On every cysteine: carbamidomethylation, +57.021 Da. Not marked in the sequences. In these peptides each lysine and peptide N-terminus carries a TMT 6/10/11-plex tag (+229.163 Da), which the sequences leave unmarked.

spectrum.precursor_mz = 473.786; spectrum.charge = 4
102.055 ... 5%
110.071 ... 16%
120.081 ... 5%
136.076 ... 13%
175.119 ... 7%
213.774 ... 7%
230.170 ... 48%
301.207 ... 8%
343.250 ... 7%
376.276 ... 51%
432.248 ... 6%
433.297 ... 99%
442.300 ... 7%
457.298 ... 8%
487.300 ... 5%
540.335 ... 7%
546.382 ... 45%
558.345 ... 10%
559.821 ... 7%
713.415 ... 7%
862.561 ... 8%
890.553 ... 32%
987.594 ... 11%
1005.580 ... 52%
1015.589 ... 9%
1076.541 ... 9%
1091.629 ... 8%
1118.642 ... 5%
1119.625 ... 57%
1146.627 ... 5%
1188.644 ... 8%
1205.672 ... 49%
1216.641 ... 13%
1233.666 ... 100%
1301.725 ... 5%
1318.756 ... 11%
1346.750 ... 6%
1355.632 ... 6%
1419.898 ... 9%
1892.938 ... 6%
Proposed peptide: AMTKDNNLLGK, 0.99
Mods: only the fixed ones
Elemental formula: C74[13C]12H149N18[15N]3O23S
Monoisotopic mass: 1891.1170 Da
Bond coverage: 9 of 10
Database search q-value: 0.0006
Precursor neutral mass: 1891.115 Da
Identified fragments: {"230.170": "tag ion", "301.207": "b(1)", "376.276": "y(1)", "432.248": "b(2)", "433.297": "y(2)", "546.382": "y(3)", "862.561": "a(4)", "890.553": "b(4)", "1005.580": "b(5)", "1091.629": "a(6)", "1119.625": "b(6)", "1205.672": "a(7)", "1216.641": "b(7)-NH3", "1233.666": "b(7)", "1318.756": "a(8)", "1346.750": "b(8)"}

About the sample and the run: This one is from Homo sapiens. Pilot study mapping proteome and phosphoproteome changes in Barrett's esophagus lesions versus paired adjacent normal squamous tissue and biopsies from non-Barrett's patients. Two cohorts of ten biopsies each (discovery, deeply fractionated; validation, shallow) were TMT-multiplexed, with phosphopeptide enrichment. Enzyme: trypsin. The mass spectrometer was Q Exactive HF-X. Where isotope peaks gave a fragment's charge, it was converted to its singly charged m/z.